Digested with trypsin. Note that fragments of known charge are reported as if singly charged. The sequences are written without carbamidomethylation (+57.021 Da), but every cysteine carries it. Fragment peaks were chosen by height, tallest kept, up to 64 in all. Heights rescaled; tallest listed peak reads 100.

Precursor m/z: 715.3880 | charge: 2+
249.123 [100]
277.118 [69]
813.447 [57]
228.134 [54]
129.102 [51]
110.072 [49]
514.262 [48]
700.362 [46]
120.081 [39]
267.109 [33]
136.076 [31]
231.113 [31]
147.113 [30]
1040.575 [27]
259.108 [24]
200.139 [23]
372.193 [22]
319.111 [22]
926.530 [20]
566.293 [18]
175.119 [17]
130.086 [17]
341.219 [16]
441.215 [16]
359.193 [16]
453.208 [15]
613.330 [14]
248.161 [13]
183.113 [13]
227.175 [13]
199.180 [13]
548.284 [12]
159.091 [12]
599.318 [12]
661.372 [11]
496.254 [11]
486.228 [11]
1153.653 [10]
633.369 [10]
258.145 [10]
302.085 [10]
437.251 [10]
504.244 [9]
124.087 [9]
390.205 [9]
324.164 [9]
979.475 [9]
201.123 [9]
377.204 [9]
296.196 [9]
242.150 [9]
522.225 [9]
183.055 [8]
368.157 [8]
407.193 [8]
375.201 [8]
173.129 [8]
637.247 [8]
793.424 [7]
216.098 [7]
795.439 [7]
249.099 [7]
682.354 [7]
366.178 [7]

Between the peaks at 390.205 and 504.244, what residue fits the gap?
Peak-to-peak difference 114.039; matches asparagine (N), residue mass 114.043.

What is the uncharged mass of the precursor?
1428.761 Da, from (m/z − 1.00728) × 2.

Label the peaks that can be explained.
147.11 [y1] | 248.16 [y2] | 377.20 [y3] | 514.26 [y4] | 613.33 [y5] | 700.36 [y6] | 813.45 [y7] | 926.53 [y8] | 1040.58 [y9] | 1153.65 [y10] | 277.12 [b2] | 390.21 [b3] | 504.24 [b4] | 129.10 [y1-18] | 130.09 [y1-17] | 359.19 [y3-18] | 496.25 [y4-18] | 682.35 [y6-18] | 795.44 [y7-18] | 259.11 [b2-18] | 372.19 [b3-18] | 599.32 [b5-18] | 249.12 [a2] | 173.13 [internal LS-28] | 183.11 [internal LS-18] | 199.18 [internal IL-28] | 200.14 [internal LN-28] | 201.12 [internal LS] | 227.18 [internal IL] | 228.13 [internal LN] | 249.10 [internal HE-18] | 267.11 [internal HE] | 324.16 [internal SVH] | 341.22 [internal LNI] | 366.18 [internal VHE] | 368.16 [internal HET] | 375.20 [internal FLN] | 437.25 [internal LSVH] | 453.21 [internal SVHE] | 110.07 [imm(H)] | 120.08 [imm(F)]

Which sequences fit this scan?
EFLNILSVHETK
How sure: 99%

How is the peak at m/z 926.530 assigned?
The signal at m/z 926.530 is annotated y8: the last 8 residues (ILSVHETK), charge 1+.

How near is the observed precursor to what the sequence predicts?
The m/z calculates to 715.3879, so the error is +0.1 ppm.

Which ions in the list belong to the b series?
b2, b3 and b4.